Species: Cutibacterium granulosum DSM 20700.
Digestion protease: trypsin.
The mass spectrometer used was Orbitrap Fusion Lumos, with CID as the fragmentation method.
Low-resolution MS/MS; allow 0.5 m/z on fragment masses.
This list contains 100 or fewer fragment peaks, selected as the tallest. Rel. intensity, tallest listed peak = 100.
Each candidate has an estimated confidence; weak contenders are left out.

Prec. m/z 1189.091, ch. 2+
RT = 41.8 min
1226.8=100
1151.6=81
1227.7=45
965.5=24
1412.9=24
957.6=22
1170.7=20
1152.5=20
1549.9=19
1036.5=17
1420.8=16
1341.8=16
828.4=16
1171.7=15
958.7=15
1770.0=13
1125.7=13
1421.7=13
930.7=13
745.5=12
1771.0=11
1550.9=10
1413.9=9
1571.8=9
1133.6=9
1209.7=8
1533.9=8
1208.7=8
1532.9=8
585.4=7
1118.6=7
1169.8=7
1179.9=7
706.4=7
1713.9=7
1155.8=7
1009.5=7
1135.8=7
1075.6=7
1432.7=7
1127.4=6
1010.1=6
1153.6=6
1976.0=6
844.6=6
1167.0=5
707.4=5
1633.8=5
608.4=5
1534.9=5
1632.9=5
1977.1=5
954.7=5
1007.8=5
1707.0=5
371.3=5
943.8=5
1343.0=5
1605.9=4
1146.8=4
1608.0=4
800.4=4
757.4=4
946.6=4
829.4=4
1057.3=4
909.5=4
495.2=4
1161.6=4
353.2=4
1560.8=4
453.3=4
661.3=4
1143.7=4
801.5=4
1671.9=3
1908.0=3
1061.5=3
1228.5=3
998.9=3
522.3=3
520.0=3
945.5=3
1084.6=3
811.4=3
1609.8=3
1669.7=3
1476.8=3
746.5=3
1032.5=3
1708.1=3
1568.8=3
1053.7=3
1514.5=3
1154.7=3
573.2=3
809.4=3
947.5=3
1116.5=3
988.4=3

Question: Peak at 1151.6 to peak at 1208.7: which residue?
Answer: The interval measures 57.1 and matches glycine (G), residue mass 57.0.

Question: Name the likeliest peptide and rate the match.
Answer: AALSQHGYHADGPDLVC[Carbamidomethyl]TLPVR
ID confidence: secure, 99%

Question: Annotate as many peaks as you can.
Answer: y3 (371.3), b5-18 (453.3), y5 (585.4), b6 (608.4), y6 (745.5), y6 isotope (746.5), a8 (800.4), b8-17 (811.4), b8 (828.4), b8 isotope (829.4), y7 (844.6), y8 (957.6), y8 isotope (958.7), b9 (965.5), b10 (1036.5), b11-18 (1133.6), b11 (1151.6), b11 isotope (1152.5), y10 (1169.8), b12 (1208.7), y11-17 (1209.7), y11 (1226.8), y11 isotope (1227.7), y12 (1341.8), y12 isotope (1343.0), y13 (1412.9), y13 isotope (1413.9), b14 (1420.8), b14 isotope (1421.7), y14-17 (1532.9), b15 (1533.9), b15 isotope (1534.9), y14 (1549.9), y14 isotope (1550.9), b16 (1632.9), b16 isotope (1633.8), y16 (1770.0), y16 isotope (1771.0)